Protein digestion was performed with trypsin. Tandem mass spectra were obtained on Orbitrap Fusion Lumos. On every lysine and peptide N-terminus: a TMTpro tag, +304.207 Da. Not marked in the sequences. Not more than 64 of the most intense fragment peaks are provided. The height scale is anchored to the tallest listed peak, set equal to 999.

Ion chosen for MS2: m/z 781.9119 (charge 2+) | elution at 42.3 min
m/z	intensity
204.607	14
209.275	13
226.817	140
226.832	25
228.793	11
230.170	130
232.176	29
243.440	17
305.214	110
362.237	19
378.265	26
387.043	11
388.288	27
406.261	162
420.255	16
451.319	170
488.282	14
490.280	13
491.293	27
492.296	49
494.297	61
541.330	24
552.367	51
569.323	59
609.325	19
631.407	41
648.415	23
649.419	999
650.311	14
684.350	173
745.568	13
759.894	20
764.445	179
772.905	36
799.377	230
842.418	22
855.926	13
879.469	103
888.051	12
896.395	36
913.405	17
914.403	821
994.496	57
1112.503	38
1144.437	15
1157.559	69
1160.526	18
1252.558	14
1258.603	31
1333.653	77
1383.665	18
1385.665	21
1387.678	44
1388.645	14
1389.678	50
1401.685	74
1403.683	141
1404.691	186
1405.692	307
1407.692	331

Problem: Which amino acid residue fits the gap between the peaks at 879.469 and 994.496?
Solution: The spacing comes out at 115.027. That corresponds to aspartate (D), residue mass 115.027.

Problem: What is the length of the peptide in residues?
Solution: Length: 8 residues.

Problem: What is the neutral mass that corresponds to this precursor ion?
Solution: 1561.809 Da, the result of (m/z minus 1.00728) times 2.

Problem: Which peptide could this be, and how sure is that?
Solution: TYDDDPTK
ID confidence: high, 99%

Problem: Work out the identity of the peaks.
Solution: 451.319 y1 +K, 552.367 y2 +T, 649.419 y3 +P, 764.445 y4 +D, 879.469 y5 +D, 994.496 y6 +D, 1157.559 y7 +Y, 406.261 b1 +T, 569.323 b2 +Y, 684.350 b3 +D, 799.377 b4 +D, 914.403 b5 +D, 1112.503 b7 +PT, 631.407 y3-H2O, 896.395 b5-H2O, 378.265 a1, 541.330 a2, 772.905 precursor-H2O(2+), 305.214 tag ion